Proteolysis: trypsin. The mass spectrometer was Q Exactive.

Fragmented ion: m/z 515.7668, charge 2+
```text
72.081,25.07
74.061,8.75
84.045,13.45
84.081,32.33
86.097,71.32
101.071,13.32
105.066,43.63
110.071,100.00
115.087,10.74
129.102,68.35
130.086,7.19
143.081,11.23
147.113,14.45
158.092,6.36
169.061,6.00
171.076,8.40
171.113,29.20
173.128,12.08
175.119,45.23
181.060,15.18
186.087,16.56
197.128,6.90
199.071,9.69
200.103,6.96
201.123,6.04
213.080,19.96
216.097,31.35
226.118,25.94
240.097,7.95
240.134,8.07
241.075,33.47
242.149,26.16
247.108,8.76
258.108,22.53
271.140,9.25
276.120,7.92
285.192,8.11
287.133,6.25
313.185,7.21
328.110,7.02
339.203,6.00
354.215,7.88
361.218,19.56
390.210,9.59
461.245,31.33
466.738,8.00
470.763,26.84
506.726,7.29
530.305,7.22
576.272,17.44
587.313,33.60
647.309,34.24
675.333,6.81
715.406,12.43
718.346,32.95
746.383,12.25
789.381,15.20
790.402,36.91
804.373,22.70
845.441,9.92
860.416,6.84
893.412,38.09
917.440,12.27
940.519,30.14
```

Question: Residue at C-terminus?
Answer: The residue is arginine (R).

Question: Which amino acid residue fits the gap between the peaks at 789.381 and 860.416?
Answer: The difference is 71.035, which corresponds to alanine (A), residue mass 71.037.

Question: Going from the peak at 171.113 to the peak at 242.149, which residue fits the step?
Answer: The residue matching the gap of 71.036 is alanine (A), residue mass 71.037.

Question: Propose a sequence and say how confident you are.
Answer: LGAAAADAGTGR, probability 99%

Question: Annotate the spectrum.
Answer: 175.119 = y1 | 390.210 = y4 | 461.245 = y5 | 576.272 = y6 | 647.309 = y7 | 718.346 = y8 | 789.381 = y9 | 860.416 = y10 | 917.440 = y11 | 171.113 = b2 | 242.149 = b3 | 313.185 = b4 | 158.092 = y1-NH3 | 285.192 = a4 | 200.103 = int. GAA | 216.097 = int. GTG | 258.108 = int. AAD | 271.140 = int. GAAA | 287.133 = int. AGTG | 74.061 = imm(T) | 86.097 = imm(L/I)

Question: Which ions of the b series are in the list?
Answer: b2, b3 and b4.